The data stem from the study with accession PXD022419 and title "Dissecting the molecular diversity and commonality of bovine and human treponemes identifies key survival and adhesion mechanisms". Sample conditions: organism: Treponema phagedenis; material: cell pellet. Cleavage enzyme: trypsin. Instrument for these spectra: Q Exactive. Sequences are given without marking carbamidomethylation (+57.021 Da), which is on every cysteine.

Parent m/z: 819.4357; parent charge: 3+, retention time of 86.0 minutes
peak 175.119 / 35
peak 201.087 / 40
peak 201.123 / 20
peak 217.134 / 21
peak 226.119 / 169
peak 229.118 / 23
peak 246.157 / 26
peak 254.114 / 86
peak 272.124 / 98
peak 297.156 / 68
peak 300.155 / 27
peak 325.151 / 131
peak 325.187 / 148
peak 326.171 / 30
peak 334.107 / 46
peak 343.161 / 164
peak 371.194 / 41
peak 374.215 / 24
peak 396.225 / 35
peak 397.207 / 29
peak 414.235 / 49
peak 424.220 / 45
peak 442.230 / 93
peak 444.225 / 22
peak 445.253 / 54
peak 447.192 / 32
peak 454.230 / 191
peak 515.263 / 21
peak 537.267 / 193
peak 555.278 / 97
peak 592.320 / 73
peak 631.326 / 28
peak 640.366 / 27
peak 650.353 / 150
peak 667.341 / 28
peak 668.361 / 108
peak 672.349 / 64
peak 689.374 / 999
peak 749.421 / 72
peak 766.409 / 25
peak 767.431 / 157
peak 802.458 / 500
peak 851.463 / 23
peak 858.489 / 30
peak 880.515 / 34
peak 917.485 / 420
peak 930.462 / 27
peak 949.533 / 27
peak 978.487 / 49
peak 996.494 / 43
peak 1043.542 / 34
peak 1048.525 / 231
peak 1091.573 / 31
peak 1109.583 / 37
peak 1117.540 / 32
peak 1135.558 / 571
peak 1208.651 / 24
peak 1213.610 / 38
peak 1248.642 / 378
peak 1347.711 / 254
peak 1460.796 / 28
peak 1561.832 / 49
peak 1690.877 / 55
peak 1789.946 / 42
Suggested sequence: EAAAVPQVETIVLSMDLPFAQAR (99%)
Mods: none
Chemical formula: C109H178N28O34S
Error: +2.9 ppm
Explained intensity: 85%
Bonds covered: 20 of 22
Order not fixed by the main ion series: E1-A2, P6-Q7
Assigned peaks:
175.119: y1+
201.087: b2+
201.123: LS internal
226.119: PQ internal
229.118: VE internal
246.157: y2+
254.114: b3-H2O+
272.124: b3+
325.151: b4-H2O+
325.187: VPQ internal
326.171: DLP internal
334.107: SMD internal
343.161: b4+
374.215: y3+
396.225: AVPQ internal
414.235: a5+
424.220: b5-H2O+
442.230: b5+
444.225: PFAQ internal
445.253: y4+
447.192: LSMD internal
454.230: PQVE internal
515.263: PFAQA internal
555.278: PQVET internal
592.320: y5+
667.341: b7+
668.361: PQVETI internal
672.349: y6-NH3+
689.374: y6+
766.409: b8+
802.458: y7+
917.485: y8+
978.487: b10-H2O+
996.494: b10+
1048.525: y9+
1091.573: b11-H2O+
1109.583: b11+
1117.540: y10-H2O+
1135.558: y10+
1208.651: b12+
1248.642: y11+
1347.711: y12+
1460.796: y13+
1561.832: y14+
1690.877: y15+
1789.946: y16+